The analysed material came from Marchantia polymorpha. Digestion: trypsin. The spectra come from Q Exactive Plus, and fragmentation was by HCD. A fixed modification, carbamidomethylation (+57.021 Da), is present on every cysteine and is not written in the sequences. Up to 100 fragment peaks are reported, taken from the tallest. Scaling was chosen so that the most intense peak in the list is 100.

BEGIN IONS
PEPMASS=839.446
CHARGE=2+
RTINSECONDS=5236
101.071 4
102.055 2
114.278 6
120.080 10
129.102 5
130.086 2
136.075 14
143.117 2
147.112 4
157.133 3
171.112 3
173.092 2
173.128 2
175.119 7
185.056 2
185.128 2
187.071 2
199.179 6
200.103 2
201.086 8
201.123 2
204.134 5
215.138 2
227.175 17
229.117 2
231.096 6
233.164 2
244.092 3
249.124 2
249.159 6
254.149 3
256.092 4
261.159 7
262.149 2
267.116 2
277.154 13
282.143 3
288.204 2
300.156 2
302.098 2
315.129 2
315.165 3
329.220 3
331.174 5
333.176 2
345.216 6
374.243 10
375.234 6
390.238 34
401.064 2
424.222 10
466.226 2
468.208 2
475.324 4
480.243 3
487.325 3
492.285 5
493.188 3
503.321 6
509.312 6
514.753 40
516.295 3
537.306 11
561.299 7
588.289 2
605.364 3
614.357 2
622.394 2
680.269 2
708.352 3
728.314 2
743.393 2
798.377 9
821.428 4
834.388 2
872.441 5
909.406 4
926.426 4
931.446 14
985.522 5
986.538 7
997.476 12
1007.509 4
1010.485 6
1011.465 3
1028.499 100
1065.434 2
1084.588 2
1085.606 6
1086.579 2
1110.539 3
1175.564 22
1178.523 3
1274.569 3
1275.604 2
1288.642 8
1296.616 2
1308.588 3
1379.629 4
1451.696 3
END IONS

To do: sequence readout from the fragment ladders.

Precursor record: m/z 839.446 | charge 2+ | neutral mass 1676.877 Da.

y series, reading in from the C-terminus, initial value water plus a proton (19.018):
y1 175.119: +156.101 = R
y2 262.149: +87.030 = S
y3 375.234: +113.085 = L/I
y(n) 561.299: +186.065 = a gap consistent with W, or A + D, or E + G
y(n) 834.388: +273.089 = a stretch that the mass alone does not identify
y(n) 931.446: +97.058 = P
y(n) 1028.499: +97.053 = P
y(n) 1175.564: +147.065 = F
y(n) 1288.642: +113.078 = L/I
Remainder from the last y ion to MH+: 389.24 = a stretch that the mass alone does not identify

b series (read from the N-terminus; start 1.007, a proton):
b2 227.175: +226.168 = tentatively L/I + L/I
b3 390.238: +163.063 = Y
b4 503.321: +113.083 = L/I

The steps fix [226.168 Da]YLFPP[273.089 Da][186.065 Da]LSR, where a mass stands for residues that they leave open. I and L are not distinguished.

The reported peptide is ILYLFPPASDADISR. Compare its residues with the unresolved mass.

The gap of 226.168 is IL, calculated 226.168.
The gap of 273.089 is ASD, calculated 273.096.
The gap of 186.065 is AD, calculated 186.064.
Whole peptide: calculated 1676.877 Da, measured 1676.877.

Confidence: 99%
Interpreted peaks:
175.119  y1
262.149  y2
375.234  y3
561.299  y5
834.388  y8
931.446  y9
466.226  y9(2+)
1028.499  y10
514.753  y10(2+)
1175.564  y11
588.289  y11(2+)
1288.642  y12
227.175  b2
390.238  b3
503.321  b4
1010.485  y10-H2O
1011.465  y10-NH3
199.179  a2
475.324  a4
173.128  int. IS-CO
187.071  int. DA
201.123  int. IS
229.117  int. DI
233.164  int. LF-CO
249.159  int. LY-CO
261.159  int. LF
277.154  int. LY
300.156  int. ADI
302.098  int. DAD
424.222  int. YLF
468.208  int. PPASD
537.306  int. LYLF
120.080  imm(F)
136.075  imm(Y)
Likely also present: YMNEAALGDANADAIAQGNFFEGK, charge 3, m/z 839.72; its peaks: y1 147.112, y2 204.134, y3 333.176, y4 480.243, b6 680.269, y7 798.377, y9 997.476, y12 1296.616